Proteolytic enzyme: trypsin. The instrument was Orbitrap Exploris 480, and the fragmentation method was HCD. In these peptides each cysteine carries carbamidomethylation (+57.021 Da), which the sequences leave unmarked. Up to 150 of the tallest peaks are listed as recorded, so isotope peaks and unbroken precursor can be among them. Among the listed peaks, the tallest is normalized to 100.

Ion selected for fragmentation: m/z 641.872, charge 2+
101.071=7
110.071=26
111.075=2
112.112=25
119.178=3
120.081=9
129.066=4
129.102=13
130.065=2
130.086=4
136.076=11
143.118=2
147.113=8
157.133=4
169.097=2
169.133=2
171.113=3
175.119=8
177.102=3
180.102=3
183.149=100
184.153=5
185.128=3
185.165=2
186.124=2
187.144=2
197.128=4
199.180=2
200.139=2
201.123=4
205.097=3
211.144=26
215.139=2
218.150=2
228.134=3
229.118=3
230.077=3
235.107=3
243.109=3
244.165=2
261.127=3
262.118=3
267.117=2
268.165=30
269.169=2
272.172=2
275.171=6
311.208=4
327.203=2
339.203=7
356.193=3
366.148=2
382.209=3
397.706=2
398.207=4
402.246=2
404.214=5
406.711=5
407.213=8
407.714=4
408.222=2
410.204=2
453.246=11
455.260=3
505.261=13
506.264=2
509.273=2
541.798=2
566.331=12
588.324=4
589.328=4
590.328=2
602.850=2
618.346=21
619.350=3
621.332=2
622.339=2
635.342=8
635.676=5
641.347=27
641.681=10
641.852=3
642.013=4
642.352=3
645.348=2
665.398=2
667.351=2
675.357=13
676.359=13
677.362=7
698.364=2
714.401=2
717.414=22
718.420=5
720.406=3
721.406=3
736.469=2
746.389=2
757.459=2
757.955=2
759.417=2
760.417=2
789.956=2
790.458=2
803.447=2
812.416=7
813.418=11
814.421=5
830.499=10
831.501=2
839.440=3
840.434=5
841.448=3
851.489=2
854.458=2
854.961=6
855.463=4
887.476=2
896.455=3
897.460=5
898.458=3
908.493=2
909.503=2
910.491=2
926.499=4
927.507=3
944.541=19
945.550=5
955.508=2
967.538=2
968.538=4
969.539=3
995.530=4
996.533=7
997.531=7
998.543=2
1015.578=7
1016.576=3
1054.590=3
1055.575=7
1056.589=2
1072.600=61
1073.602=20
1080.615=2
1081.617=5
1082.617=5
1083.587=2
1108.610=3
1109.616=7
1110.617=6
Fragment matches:
101.071: internal GA-CO
129.066: internal GA
129.102: y1-H2O
130.086: y1-NH3
143.118: internal LG-CO
147.113: y1
171.113: internal LG
183.149: a2
184.153: a2 isotope
187.144: internal LT-CO
197.128: internal LT-H2O
200.139: y2-H2O
201.123: y2-NH3
211.144: b2
215.139: internal LT
218.150: y2
228.134: internal NL
243.109: internal GAN
268.165: b3
269.169: b3 isotope
275.171: y3
311.208: a4
327.203: internal NLV
339.203: b4
356.193: internal LGAN
404.214: y4
453.246: b5
505.261: y5
506.264: y5 isotope
566.331: b6
618.346: y6
619.350: y6 isotope
665.398: b7
717.414: y7
718.420: y7 isotope
830.499: y8
831.501: y8 isotope
944.541: y9
945.550: y9 isotope
1015.578: y10
1016.576: y10 isotope
1054.590: y11-H2O
1055.575: y11-NH3
1072.600: y11
1073.602: y11 isotope
Sequence: (+26)-ALGANLVLTEGAK
Est. probability: 80%
Next best: other, 20%
Observed mass: 1281.729 Da